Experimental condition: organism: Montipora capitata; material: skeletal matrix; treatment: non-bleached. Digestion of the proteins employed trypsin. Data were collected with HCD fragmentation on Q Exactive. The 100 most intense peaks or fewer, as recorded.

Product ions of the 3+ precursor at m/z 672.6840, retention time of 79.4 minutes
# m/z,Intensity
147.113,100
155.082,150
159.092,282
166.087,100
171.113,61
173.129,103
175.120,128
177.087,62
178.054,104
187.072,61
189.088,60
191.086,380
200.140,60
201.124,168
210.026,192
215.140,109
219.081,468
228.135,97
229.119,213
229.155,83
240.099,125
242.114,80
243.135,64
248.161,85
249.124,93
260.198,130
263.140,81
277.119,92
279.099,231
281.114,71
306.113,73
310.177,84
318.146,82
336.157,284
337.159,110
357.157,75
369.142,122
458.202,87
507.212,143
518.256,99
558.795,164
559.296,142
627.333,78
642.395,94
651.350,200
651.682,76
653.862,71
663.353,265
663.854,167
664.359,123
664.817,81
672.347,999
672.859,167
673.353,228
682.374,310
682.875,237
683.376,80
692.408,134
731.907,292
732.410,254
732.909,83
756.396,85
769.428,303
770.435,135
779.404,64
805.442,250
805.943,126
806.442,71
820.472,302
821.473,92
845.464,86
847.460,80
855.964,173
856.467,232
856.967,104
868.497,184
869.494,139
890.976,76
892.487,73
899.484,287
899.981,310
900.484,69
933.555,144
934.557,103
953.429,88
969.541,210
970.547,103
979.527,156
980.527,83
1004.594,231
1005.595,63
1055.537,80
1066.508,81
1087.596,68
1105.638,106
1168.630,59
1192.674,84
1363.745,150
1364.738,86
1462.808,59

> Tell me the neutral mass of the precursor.
From (m/z − 1.00728) × 3 we get 2015.030 Da.

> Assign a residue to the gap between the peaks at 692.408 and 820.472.
Here the gap is 128.064, a match for glutamine (Q) with its residue mass of 128.059.

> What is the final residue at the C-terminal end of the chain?
R (arginine).

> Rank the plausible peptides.
M[Oxidation]SATFVGNSTAIQELFKR (confidence 95%) or M[Oxidation]ASTFVGNSTAIQELFKR (confidence 5%)
The order of two neighbouring residues is in doubt.

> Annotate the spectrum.
175.120 -> y1; 692.408 -> y5; 820.472 -> y6; 933.555 -> y7; 1004.594 -> y8; 1105.638 -> y9; 1192.674 -> y10; 653.862 -> y11^2; 1363.745 -> y12; 682.374 -> y12^2; 1462.808 -> y13; 731.907 -> y13^2; 805.442 -> y14^2; 855.964 -> y15^2; 306.113 -> b3; 847.460 -> y15-NH3^2; 242.114 -> b3-CH4SO; 651.350 -> precursor-CH4SO^3; 651.682 -> precursor-CH4SO^3+i; 682.875 -> y12^2+i; 683.376 -> y12^2+2i; 732.410 -> y13^2+i; 732.909 -> y13^2+2i; 805.943 -> y14^2+i; 806.442 -> y14^2+2i; 821.473 -> y6+i; 856.467 -> y15^2+i; 856.967 -> y15^2+2i; 934.557 -> y7+i; 1005.595 -> y8+i; 1364.738 -> y12+i

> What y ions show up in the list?
y1, y5, y6, y7, y8, y9, y10, y11, y12, y13, y14 and y15.

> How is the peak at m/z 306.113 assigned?
At m/z 306.113 the ion is b3, which denotes the first 3 residues (MSA), charge 1+.

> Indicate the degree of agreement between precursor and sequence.
The calculated m/z comes out at 672.6788, for an error of +7.7 ppm.